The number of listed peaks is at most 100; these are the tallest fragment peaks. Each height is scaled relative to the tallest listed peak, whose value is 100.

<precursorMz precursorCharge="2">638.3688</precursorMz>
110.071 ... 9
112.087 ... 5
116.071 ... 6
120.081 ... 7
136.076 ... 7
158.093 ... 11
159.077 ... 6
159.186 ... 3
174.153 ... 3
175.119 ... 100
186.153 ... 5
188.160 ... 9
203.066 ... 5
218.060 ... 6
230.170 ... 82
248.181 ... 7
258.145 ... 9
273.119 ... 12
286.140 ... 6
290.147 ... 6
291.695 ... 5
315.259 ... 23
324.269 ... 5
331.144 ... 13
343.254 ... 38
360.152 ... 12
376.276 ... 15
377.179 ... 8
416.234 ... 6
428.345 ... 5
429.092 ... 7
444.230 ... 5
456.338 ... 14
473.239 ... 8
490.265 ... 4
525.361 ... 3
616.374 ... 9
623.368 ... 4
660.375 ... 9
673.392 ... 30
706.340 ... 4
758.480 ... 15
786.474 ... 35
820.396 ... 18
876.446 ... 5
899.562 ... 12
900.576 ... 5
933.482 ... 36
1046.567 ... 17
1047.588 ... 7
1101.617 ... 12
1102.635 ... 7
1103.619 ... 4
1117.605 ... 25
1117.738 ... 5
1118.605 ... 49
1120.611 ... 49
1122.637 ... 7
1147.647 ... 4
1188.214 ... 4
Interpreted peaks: 175.119 [y(1) +R] | 290.147 [y(2) +D] | 377.179 [y(3) +S] | 490.265 [y(4) +L] | 660.375 [y(6) +GL] | 820.396 [y(7) +C[Carbamidomethyl]] | 933.482 [y(8) +L] | 343.254 [b(1) +[TMT6plex]-L] | 456.338 [b(2) +L] | 616.374 [b(3) +C[Carbamidomethyl]] | 673.392 [b(4) +G] | 786.474 [b(5) +L] | 899.562 [b(6) +L] | 1101.617 [b(8) +SD] | 158.093 [y(1)-NH3] | 273.119 [y(2)-NH3] | 360.152 [y(3)-NH3] | 473.239 [y(4)-NH3] | 315.259 [a(1)] | 428.345 [a(2)] | 758.480 [a(5)] | 203.066 [internal SD] | 218.060 [internal C[Carbamidomethyl]G] | 331.144 [internal LC[Carbamidomethyl]G] | 444.230 [internal LC[Carbamidomethyl]GL] | 112.087 [immonium R-NH3] | 230.170 [intact tag]
Peptide candidates:
  [TMT6plex]-LLC[Carbamidomethyl]GLLSDR: firm
Mods: a TMT 6/10/11-plex tag on the N-terminus and carbamidomethylation on C3
Chemical formula: C52[13C]4H99N14[15N]O16S
Matched intensity: 63%
Bonds covered: 8 of 8
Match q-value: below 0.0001
Residues the ladder does not order: none

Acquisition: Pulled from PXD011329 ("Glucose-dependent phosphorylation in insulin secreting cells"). The biological material was derived from Rattus norvegicus. The digesting enzyme was trypsin. These spectra were measured on LTQ Orbitrap Elite.